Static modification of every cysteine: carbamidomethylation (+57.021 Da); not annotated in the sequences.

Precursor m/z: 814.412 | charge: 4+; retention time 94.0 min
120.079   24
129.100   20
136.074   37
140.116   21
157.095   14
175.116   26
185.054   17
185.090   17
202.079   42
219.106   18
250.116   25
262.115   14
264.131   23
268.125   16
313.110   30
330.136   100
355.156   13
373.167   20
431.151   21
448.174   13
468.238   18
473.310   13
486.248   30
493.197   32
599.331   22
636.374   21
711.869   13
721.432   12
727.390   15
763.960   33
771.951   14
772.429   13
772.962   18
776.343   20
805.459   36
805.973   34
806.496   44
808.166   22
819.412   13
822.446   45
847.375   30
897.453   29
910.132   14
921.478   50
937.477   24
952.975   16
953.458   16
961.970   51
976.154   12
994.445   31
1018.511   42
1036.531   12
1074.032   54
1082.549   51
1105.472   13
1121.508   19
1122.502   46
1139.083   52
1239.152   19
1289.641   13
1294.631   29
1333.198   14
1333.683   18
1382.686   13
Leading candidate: SNQYPSTSLIQIEGVNTKEEVDWYLGKR
Conf.: 99%
Other contenders: none
Mods: none
Elemental formula: C144H224N38O48
Intensity explained: 60%
Bond coverage: 20 of 27
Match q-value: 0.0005
Order taken from the database: S1-N2, S8-L9, G14-V15, N16-T17, L25-K27
Assigned peaks:
129.100	int. GV-CO
136.074	immonium Y
157.095	int. GV
175.116	y1
185.054	b2-NH3
185.090	int. PS
202.079	b2
313.110	b3-NH3
330.136	b3
373.167	int. PSTS
473.310	y4
486.248	int. KEEV
493.197	b4
599.331	int. PSTSLI
636.374	y5
711.869	y11++
819.412	y13++
822.446	y6
897.453	y15++
921.478	y24+++
937.477	y7
952.975	y16-H2O++
953.458	y16-NH3++
961.970	y16++
1018.511	y17++
1036.531	y8
1074.032	y18-NH3++
1082.549	y18++
1139.083	y19++
1239.152	y21++
1289.641	y22++
1294.631	y10
1333.198	y23++

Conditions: Sample details: organism: Nicotiana benthamiana. The proteins underwent trypsin digestion. Data were collected with HCD fragmentation on Orbitrap Exploris 480.